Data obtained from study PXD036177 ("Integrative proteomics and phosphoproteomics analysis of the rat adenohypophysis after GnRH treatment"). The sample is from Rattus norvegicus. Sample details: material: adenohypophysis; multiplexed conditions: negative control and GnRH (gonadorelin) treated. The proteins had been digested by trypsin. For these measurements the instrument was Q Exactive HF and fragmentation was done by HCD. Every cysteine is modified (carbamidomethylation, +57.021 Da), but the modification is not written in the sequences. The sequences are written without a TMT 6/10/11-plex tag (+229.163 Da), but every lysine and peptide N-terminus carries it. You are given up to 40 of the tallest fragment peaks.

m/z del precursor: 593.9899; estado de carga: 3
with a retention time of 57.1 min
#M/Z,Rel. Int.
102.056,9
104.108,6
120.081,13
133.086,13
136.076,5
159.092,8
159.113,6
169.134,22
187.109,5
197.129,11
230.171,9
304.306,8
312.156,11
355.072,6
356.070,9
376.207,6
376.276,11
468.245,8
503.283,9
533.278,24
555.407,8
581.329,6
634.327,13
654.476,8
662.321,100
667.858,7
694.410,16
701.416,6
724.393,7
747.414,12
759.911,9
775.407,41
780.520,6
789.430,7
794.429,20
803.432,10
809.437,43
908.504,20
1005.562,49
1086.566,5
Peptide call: none found